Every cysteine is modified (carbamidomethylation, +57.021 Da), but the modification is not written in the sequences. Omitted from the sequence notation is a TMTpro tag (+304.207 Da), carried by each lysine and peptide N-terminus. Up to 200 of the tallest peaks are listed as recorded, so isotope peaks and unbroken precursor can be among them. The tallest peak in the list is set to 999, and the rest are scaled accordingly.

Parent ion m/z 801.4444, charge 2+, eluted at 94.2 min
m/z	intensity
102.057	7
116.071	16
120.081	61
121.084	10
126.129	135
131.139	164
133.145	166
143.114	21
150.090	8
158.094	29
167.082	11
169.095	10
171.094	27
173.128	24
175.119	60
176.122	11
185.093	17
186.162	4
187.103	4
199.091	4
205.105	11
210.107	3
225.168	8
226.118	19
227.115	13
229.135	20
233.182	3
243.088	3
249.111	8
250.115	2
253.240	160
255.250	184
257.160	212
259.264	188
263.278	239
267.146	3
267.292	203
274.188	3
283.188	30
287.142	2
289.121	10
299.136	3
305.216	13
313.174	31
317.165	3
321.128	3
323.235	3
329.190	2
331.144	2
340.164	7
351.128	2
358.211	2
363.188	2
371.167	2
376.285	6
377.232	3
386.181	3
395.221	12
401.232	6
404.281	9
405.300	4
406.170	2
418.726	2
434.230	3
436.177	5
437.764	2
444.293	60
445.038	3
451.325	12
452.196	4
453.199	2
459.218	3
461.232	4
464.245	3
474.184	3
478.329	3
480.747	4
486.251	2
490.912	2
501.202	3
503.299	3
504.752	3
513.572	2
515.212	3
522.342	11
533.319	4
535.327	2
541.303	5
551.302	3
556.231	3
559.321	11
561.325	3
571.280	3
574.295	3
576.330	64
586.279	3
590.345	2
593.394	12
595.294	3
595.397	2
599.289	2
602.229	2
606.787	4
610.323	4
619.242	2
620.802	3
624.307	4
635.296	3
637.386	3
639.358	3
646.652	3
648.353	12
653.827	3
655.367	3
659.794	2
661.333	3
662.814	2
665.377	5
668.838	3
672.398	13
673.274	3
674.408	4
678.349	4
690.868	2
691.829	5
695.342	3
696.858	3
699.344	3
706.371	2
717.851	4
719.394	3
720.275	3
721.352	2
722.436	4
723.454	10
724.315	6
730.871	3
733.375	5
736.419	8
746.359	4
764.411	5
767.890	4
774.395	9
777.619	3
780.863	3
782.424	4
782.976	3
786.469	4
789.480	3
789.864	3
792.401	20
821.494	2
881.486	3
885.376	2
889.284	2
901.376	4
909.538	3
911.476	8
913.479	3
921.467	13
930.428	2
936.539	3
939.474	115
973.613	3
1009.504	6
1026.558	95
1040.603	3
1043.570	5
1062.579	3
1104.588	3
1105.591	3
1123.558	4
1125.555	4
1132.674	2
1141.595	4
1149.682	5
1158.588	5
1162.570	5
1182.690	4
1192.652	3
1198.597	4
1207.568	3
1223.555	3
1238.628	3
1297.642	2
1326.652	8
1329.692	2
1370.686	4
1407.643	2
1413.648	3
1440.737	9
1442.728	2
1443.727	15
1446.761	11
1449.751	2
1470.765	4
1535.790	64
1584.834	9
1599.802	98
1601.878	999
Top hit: VGDPQELN[+0.9840]GIVR
Match confidence: very likely
Formula: C63[13C]7H117N17[15N]2O23
Mass error: -0.2 ppm
Explained intensity: 48%
Order not fixed by the main ion series: P4-E6, G9-I10
Peaks accounted for: reporter 126.129 | reporter 131.139 | reporter 133.145 | y1-NH3 158.094 | y1 175.119 | y1 M+1 176.122 | y2-NH3 257.160 | y2 274.188 | whole tag 305.216 | a1 376.285 | b1 404.281 | y4 444.293 | y5 559.321 | b3 576.330 | b4-H2O 655.367 | y6 672.398 | y9 1026.558 | b7 1043.570 | y10 1141.595 | b8 1158.588 | y11 1198.597 | parent 1601.878

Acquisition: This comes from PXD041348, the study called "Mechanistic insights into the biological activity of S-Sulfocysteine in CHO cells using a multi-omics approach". The sample analysed here came from Cricetulus griseus. Conditions of this sample: run type: fraction series; strain: CHO-K1 GS; material: cells; extract: tryptic peptides, high pH reversed-phase fraction; fraction: fraction 1. Protein digestion was performed with trypsin. MS used: timsTOF Pro.